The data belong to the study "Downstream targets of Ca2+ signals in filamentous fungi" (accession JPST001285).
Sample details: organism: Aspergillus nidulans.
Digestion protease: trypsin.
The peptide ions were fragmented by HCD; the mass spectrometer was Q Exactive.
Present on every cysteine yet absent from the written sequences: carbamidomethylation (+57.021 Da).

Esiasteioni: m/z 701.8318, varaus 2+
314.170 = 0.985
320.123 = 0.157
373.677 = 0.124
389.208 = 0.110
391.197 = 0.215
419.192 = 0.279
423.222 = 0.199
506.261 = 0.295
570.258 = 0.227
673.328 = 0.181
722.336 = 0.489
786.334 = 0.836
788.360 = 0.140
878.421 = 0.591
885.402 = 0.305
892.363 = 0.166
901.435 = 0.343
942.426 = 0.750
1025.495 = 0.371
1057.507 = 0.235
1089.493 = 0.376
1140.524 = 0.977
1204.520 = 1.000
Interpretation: VVDFGVSEM(ox)FEK
ID confidence: confident, 99%
Calculated monoisotopic mass: 1401.6486 Da
Precursor error: +0.3 ppm
Share of listed intensity explained: 86%
Measured neutral mass: 1401.649 Da
Order taken from the database: S7-E8, F10-K12
Explained peaks:
314.170,b3+
320.123,internal-DFG
391.197,internal-FGVS
419.192,internal-VDFG
423.222,y3+
506.261,y4-CH4SO+
570.258,y4+
722.336,y6-CH4SO+
786.334,y6+
878.421,y8-CH4SO+
885.402,y7+
942.426,y8+
1025.495,y9-CH4SO+
1089.493,y9+
1140.524,y10-CH4SO+
1204.520,y10+